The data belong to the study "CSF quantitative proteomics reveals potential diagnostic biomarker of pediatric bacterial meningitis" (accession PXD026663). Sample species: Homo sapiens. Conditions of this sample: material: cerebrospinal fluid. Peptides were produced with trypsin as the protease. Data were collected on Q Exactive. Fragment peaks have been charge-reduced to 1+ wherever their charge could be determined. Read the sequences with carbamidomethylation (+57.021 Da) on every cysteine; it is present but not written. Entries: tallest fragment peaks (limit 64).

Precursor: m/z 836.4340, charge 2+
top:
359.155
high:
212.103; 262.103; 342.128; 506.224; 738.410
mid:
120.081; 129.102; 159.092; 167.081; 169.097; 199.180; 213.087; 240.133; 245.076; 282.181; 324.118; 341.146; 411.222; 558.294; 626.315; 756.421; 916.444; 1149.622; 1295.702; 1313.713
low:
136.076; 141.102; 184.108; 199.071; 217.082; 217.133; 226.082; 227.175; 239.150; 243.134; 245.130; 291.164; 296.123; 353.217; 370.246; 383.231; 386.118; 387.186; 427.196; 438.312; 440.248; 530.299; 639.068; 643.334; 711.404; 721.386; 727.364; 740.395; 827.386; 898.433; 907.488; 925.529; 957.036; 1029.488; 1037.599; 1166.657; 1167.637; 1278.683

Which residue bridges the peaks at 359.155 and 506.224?
Spacing 147.069 -> phenylalanine (F), residue mass 147.068.

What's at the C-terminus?
Glutamate (E)

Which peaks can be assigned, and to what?
262.103 y2 +NE
359.155 y3 +P
506.224 y4 +F
916.444 y8
370.246 b3 +QKI
643.334 b6 +SEG
756.421 b7 +L
1037.599 b10 +PAL
1166.657 b11 +E
1313.713 b12 +F
245.076 y2-NH3
341.146 y3-H2O
342.128 y3-NH3
898.433 y8-H2O
239.150 b2-H2O
240.133 b2-NH3
353.217 b3-NH3
440.248 b4-NH3
626.315 b6-NH3
738.410 b7-H2O
907.488 b9-NH3
1149.622 b11-NH3
1295.702 b12-H2O
141.102 internal PA-CO
169.097 internal PA
184.108 internal PN-CO
199.071 internal SE-H2O
212.103 internal PN
217.082 internal SE
217.133 internal FP-CO
243.134 internal LE
245.130 internal FP
282.181 internal LPA
387.186 internal ISEG
411.222 internal PALE
558.294 internal PALEF
120.081 imm F

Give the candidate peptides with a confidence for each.
QKISEGLPALEFPNE [almost certain]